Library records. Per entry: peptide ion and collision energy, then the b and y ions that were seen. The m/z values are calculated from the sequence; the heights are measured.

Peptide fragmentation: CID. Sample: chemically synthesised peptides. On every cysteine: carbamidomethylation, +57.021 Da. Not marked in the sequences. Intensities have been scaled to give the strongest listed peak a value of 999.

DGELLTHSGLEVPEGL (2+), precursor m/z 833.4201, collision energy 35
302.098 : 6 [b3]
318.166 : 5 [y3]
415.182 : 580 [b4]
415.219 : 580 [y4]
427.206 : 2 [b8++]
512.259 : 5 [b10++]
514.287 : 120 [y5]
519.267 : 1 [y10++]
528.266 : 7 [b5]
576.780 : 7 [b11++]
626.314 : 17 [b12++]
626.333 : 17 [y12++]
629.314 : 8 [b6]
643.330 : 21 [y6]
674.841 : 18 [b13++]
682.875 : 13 [y13++]
739.362 : 49 [b14++]
747.396 : 8 [y14++]
756.414 : 15 [y7]
766.373 : 26 [b7]
767.873 : 124 [b15++]
775.907 : 53 [y15++]
813.435 : 12 [y8]
853.405 : 9 [b8]
900.467 : 6 [y9]
910.427 : 12 [b9]
1023.511 : 58 [b10]
1037.526 : 10 [y10]
1138.574 : 18 [y11]
1152.553 : 169 [b11]
1251.622 : 999 [b12]
1251.658 : 999 [y12]
1348.674 : 1 [b13]
1364.742 : 3 [y13]
1477.717 : 1 [b14]
1534.738 : 1 [b15]

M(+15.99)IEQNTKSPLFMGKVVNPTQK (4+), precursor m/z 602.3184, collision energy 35
237.140 : 11 [y4++]
261.127 : 141 [b2]
275.171 : 42 [y2]
294.161 : 23 [y5++]
305.187 : 10 [y8+++]
324.194 : 14 [y9+++]
343.695 : 31 [y6++]
367.874 : 38 [y10+++]
376.219 : 37 [y3]
390.169 : 144 [b3]
393.229 : 65 [y7++]
416.897 : 107 [y11+++]
431.210 : 50 [b7++]
454.592 : 50 [y12+++]
457.277 : 113 [y8++]
473.272 : 202 [y4]
474.726 : 209 [b8++]
485.788 : 291 [y9++]
515.953 : 250 [y14+++]
518.228 : 111 [b4]
523.253 : 76 [b9++]
551.308 : 936 [y10++]
574.297 : 251 [b15+++]
592.334 : 99 [y16+++]
607.320 : 46 [b16+++]
624.842 : 633 [y11++]
630.349 : 270 [y17+++]
632.271 : 89 [b5]
645.334 : 157 [b17+++]
653.329 : 255 [b11++]
673.035 : 259 [y18+++]
677.685 : 103 [b18+++]
681.384 : 362 [y12++]
686.383 : 405 [y6]
718.849 : 139 [b12++]
729.911 : 402 [y13++]
733.319 : 909 [b6]
747.360 : 149 [b13++]
753.744 : 999 [y20+++]
754.054 : 999 [b20+++]
773.427 : 842 [y14++]
785.452 : 303 [y7]
811.407 : 189 [b14++]
837.474 : 137 [y15++]
861.413 : 117 [b7]
887.998 : 26 [y16++]
910.476 : 43 [b16++]
913.547 : 72 [y8]
948.445 : 68 [b8]
967.497 : 49 [b17++]
970.568 : 59 [y9]
1045.498 : 14 [b9]
1066.548 : 15 [b19++]
1073.570 : 13 [y19++]
1101.609 : 16 [y10]
1130.577 : 4 [b20++]
1158.582 : 19 [b10]
1248.677 : 2 [y11]
1305.651 : 7 [b11]
1361.761 : 7 [y12]
1436.691 : 3 [b12]
1493.713 : 2 [b13]

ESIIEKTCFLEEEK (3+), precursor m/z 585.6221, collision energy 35
203.103 : 1 [y3++]
217.082 : 7 [b2]
267.624 : 4 [y4++]
276.155 : 18 [y2]
324.166 : 21 [y5++]
330.166 : 8 [b3]
350.697 : 1 [b6++]
397.700 : 172 [y6++]
401.221 : 10 [b7++]
405.198 : 14 [y3]
443.250 : 5 [b4]
477.715 : 26 [y7++]
481.237 : 5 [b8++]
528.239 : 29 [y8++]
534.241 : 96 [y4]
572.293 : 4 [b5]
592.287 : 295 [y9++]
647.325 : 157 [y5]
656.808 : 999 [y10++]
675.834 : 2 [b11++]
700.388 : 3 [b6]
713.350 : 523 [y11++]
740.355 : 9 [b12++]
769.892 : 88 [y12++]
794.393 : 102 [y6]
801.435 : 2 [b7]
804.877 : 5 [b13++]
813.408 : 8 [y13++]
954.424 : 26 [y7]
961.466 : 1 [b8]
1055.471 : 19 [y8]
1108.534 : 1 [b9]
1221.618 : 1 [b10]

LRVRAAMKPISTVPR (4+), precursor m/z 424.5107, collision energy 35
136.589 : 14 [y2++]
175.119 : 62 [y1]
175.792 : 6 [b4+++]
185.134 : 16 [b3++]
186.124 : 13 [y3++]
199.471 : 10 [b5+++]
223.150 : 9 [b6+++]
236.648 : 4 [y4++]
263.185 : 75 [b4++]
266.830 : 2 [b7+++]
270.192 : 29 [b2]
272.172 : 231 [y2]
280.164 : 7 [y5++]
298.703 : 19 [b5++]
299.855 : 8 [y8+++]
309.529 : 9 [b8+++]
334.222 : 25 [b6++]
341.880 : 458 [b9+++]
343.536 : 11 [y9+++]
367.215 : 52 [y10+++]
369.261 : 23 [b3]
379.574 : 11 [b10+++]
385.232 : 161 [y7++]
399.742 : 575 [b7++]
408.585 : 124 [b11+++]
442.268 : 43 [b12+++]
449.279 : 9 [y8++]
463.789 : 999 [b8++]
472.288 : 342 [y4]
475.290 : 48 [b13+++]
512.316 : 53 [b9++]
514.800 : 61 [y9++]
525.362 : 18 [b4]
527.984 : 24 [y14+++]
550.318 : 39 [y10++]
559.320 : 994 [y5]
568.858 : 199 [b10++]
585.837 : 19 [y11++]
596.399 : 22 [b5]
612.374 : 33 [b11++]
662.898 : 32 [b12++]
667.436 : 1 [b6]
672.404 : 65 [y6]
712.432 : 14 [b13++]
713.422 : 4 [y13++]
760.958 : 1 [b14++]
769.457 : 15 [y7]
798.477 : 2 [b7]
897.552 : 1 [y8]
926.572 : 1 [b8]

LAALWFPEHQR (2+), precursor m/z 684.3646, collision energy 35
256.166 : 111 [b3]
303.178 : 59 [y2]
333.670 : 9 [y5++]
369.250 : 65 [b4]
407.204 : 16 [y6++]
440.236 : 98 [y3]
500.243 : 85 [y7++]
533.279 : 1 [b9++]
555.329 : 168 [b5]
556.785 : 186 [y8++]
569.279 : 30 [y4]
592.304 : 246 [y9++]
597.309 : 11 [b10++]
627.823 : 43 [y10++]
666.332 : 999 [y5]
702.397 : 187 [b6]
799.450 : 13 [b7]
813.400 : 827 [y6]
928.493 : 23 [b8]
999.480 : 589 [y7]
1065.552 : 60 [b9]
1112.564 : 37 [y8]
1183.601 : 15 [y9]
1193.610 : 35 [b10]
1254.638 : 1 [y10]

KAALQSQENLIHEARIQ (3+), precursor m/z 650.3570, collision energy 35
200.139 : 15 [b2]
244.153 : 17 [y4++]
260.160 : 16 [y2]
271.176 : 19 [b3]
300.179 : 8 [b6++]
364.208 : 8 [b7++]
377.204 : 430 [y6++]
384.261 : 84 [b4]
416.262 : 60 [y3]
428.730 : 19 [b8++]
433.746 : 97 [y7++]
485.751 : 118 [b9++]
487.299 : 311 [y4]
490.288 : 31 [y8++]
512.319 : 63 [b5]
542.293 : 170 [b10++]
547.309 : 165 [y9++]
598.835 : 70 [b11++]
599.351 : 97 [b6]
611.831 : 35 [y10++]
616.341 : 454 [y5]
667.365 : 108 [b12++]
675.860 : 31 [y11++]
719.376 : 197 [y12++]
727.410 : 54 [b7]
731.886 : 201 [b13++]
753.400 : 999 [y6]
767.405 : 64 [b14++]
783.405 : 221 [y13++]
839.947 : 135 [y14++]
845.455 : 129 [b15++]
856.452 : 111 [b8]
866.484 : 325 [y7]
875.466 : 497 [y15++]
901.997 : 416 [b16++]
910.984 : 794 [y16++]
970.495 : 149 [b9]
979.568 : 38 [y8]
1083.579 : 207 [b10]
1093.611 : 34 [y9]
1196.663 : 196 [b11]
1222.654 : 19 [y10]
1333.722 : 2 [b12]
1350.712 : 9 [y11]
1437.745 : 15 [y12]
1533.802 : 1 [b14]
1565.803 : 2 [y13]

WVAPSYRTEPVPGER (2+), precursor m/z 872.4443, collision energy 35
286.155 : 37 [b2]
304.162 : 11 [y2]
357.192 : 34 [b3]
361.183 : 11 [y3]
392.203 : 15 [y7++]
454.245 : 8 [b4]
458.236 : 267 [y4]
481.248 : 10 [b8++]
520.778 : 20 [y9++]
541.277 : 16 [b5]
557.304 : 23 [y5]
594.296 : 19 [b10++]
602.309 : 61 [y10++]
654.357 : 999 [y6]
692.356 : 37 [b12++]
694.352 : 103 [y12++]
704.340 : 21 [b6]
729.870 : 167 [y13++]
779.405 : 116 [y14++]
783.400 : 116 [y7]
785.388 : 36 [b14++]
860.441 : 180 [b7]
884.447 : 148 [y8]
961.489 : 64 [b8]
1040.548 : 20 [y9]
1090.532 : 740 [b9]
1187.584 : 33 [b10]
1203.612 : 18 [y10]
1286.653 : 364 [b11]
1290.644 : 12 [y11]
1383.706 : 10 [b12]
1387.696 : 11 [y12]
1440.727 : 16 [b13]
1458.734 : 16 [y13]
1557.802 : 2 [y14]
1569.770 : 283 [b14]

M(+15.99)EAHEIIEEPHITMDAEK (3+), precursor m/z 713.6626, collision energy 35
243.094 : 14 [b4++]
276.155 : 15 [y2]
277.085 : 35 [b2]
297.134 : 1 [y5++]
307.616 : 1 [b5++]
347.193 : 185 [y3]
348.122 : 105 [b3]
364.158 : 14 [b6++]
404.199 : 2 [y7++]
420.700 : 8 [b7++]
462.219 : 28 [y4]
472.729 : 257 [y8++]
485.181 : 84 [b4]
485.221 : 84 [b8++]
521.255 : 999 [y9++]
549.742 : 17 [b9++]
585.777 : 98 [y10++]
593.260 : 66 [y5]
598.269 : 119 [b10++]
614.224 : 107 [b5]
650.298 : 78 [y11++]
666.798 : 368 [b11++]
694.308 : 418 [y6]
706.840 : 35 [y12++]
727.308 : 124 [b6]
763.382 : 158 [y13++]
807.392 : 394 [y7]
839.384 : 17 [b14++]
840.392 : 156 [b7]
896.898 : 623 [b15++]
932.416 : 247 [b16++]
944.451 : 112 [y8]
969.435 : 302 [b8]
1041.503 : 203 [y9]
1098.477 : 529 [b9]
1170.546 : 35 [y10]
1195.530 : 23 [b10]
1299.589 : 33 [y11]
1332.589 : 6 [b11]
1412.673 : 18 [y12]
1445.673 : 14 [b12]
1525.757 : 12 [y13]
1546.721 : 1 [b13]

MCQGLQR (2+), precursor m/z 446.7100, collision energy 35
175.119 : 73 [y1]
292.078 : 481 [b2]
301.174 : 8 [y5++]
303.178 : 110 [y2]
381.190 : 342 [y6++]
416.262 : 39 [y3]
420.137 : 105 [b3]
473.283 : 407 [y4]
477.158 : 20 [b4]
590.242 : 40 [b5]
601.342 : 999 [y5]
718.301 : 50 [b6]
761.372 : 223 [y6]

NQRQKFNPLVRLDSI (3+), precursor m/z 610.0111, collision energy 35
219.134 : 18 [y2]
243.109 : 27 [b2]
264.138 : 3 [b4++]
302.177 : 18 [y5++]
328.185 : 21 [b5++]
334.161 : 7 [y3]
399.210 : 52 [b3]
401.720 : 221 [b6++]
408.253 : 14 [y7++]
447.245 : 8 [y4]
456.779 : 452 [y8++]
458.741 : 184 [b7++]
507.267 : 87 [b8++]
513.801 : 26 [y9++]
527.268 : 95 [b4]
563.809 : 110 [b9++]
587.335 : 52 [y10++]
603.346 : 58 [y5]
613.344 : 8 [b10++]
651.382 : 14 [y11++]
655.363 : 192 [b5]
691.394 : 53 [b11++]
702.414 : 515 [y6]
715.412 : 25 [y12++]
747.936 : 40 [b12++]
793.462 : 154 [y13++]
802.432 : 112 [b6]
805.450 : 174 [b13++]
815.499 : 179 [y7]
848.966 : 129 [b14++]
857.492 : 69 [y14++]
912.551 : 999 [y8]
916.475 : 210 [b7]
1013.528 : 1 [b8]
1026.594 : 170 [y9]
1126.612 : 1 [b9]
1173.663 : 37 [y10]
1225.680 : 1 [b10]

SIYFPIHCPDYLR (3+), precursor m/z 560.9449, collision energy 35
175.119 : 3 [y1]
201.123 : 102 [b2]
226.137 : 1 [y3++]
288.203 : 1 [y2]
332.177 : 2 [y5++]
364.187 : 54 [b3]
412.192 : 7 [y6++]
451.266 : 7 [y3]
480.721 : 11 [y7++]
509.744 : 6 [b8++]
511.255 : 40 [b4]
537.263 : 12 [y8++]
566.293 : 1 [y4]
585.790 : 171 [y9++]
608.308 : 2 [b5]
659.324 : 327 [y10++]
663.346 : 11 [y5]
697.316 : 2 [b11++]
721.392 : 4 [b6]
740.856 : 999 [y11++]
753.858 : 1 [b12++]
797.398 : 4 [y12++]
823.377 : 8 [y6]
858.451 : 2 [b7]
960.436 : 3 [y7]
1018.482 : 1 [b8]
1073.520 : 1 [y8]
1170.572 : 2 [y9]
1317.641 : 1 [y10]

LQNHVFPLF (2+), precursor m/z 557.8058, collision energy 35
166.086 : 69 [y1]
242.150 : 23 [b2]
247.130 : 5 [b4++]
279.170 : 58 [y2]
356.193 : 7 [b3]
370.198 : 4 [b6++]
376.223 : 749 [y3]
380.213 : 5 [y6++]
418.724 : 267 [b7++]
437.235 : 4 [y7++]
475.266 : 999 [b8++]
493.252 : 33 [b4]
501.264 : 22 [y8++]
523.292 : 170 [y4]
592.320 : 184 [b5]
622.360 : 8 [y5]
739.389 : 984 [b6]
759.419 : 13 [y6]
836.441 : 65 [b7]
873.462 : 48 [y7]
949.525 : 357 [b8]
1001.520 : 2 [y8]

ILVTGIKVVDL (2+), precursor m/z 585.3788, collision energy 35
227.175 : 364 [b2]
247.129 : 405 [y2]
287.184 : 1 [y5++]
326.244 : 232 [b3]
343.726 : 3 [y6++]
346.197 : 61 [y3]
363.250 : 2 [b7++]
372.237 : 4 [y7++]
412.784 : 28 [b8++]
427.292 : 172 [b4]
445.266 : 60 [y4]
472.295 : 207 [y9++]
484.313 : 153 [b5]
519.832 : 760 [b10++]
528.837 : 201 [y10++]
573.361 : 206 [y5]
597.397 : 120 [b6]
686.445 : 145 [y6]
725.492 : 63 [b7]
743.466 : 451 [y7]
824.560 : 227 [b8]
844.514 : 722 [y8]
923.629 : 999 [b9]
943.582 : 779 [y9]
1038.656 : 283 [b10]
1056.666 : 33 [y10]

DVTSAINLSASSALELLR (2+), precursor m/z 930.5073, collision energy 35
288.203 : 44 [y2]
316.150 : 11 [b3]
401.287 : 173 [y3]
403.182 : 8 [b4]
474.219 : 62 [b5]
480.280 : 2 [y9++]
530.330 : 330 [y4]
580.338 : 2 [y11++]
587.304 : 122 [b6]
643.414 : 233 [y5]
701.346 : 73 [b7]
714.451 : 254 [y6]
729.420 : 6 [y14++]
772.936 : 23 [y15++]
801.483 : 384 [y7]
814.430 : 514 [b8]
823.460 : 82 [y16++]
872.994 : 7 [y17++]
888.515 : 588 [y8]
901.463 : 170 [b9]
959.552 : 404 [y9]
972.500 : 115 [b10]
1046.584 : 999 [y10]
1059.532 : 165 [b11]
1146.564 : 49 [b12]
1159.668 : 192 [y11]
1217.601 : 69 [b13]
1273.711 : 433 [y12]
1330.685 : 166 [b14]
1386.795 : 170 [y13]
1457.832 : 24 [y14]
1459.728 : 145 [b15]
1544.864 : 24 [y15]
1572.812 : 103 [b16]
1645.912 : 3 [y16]
1685.896 : 180 [b17]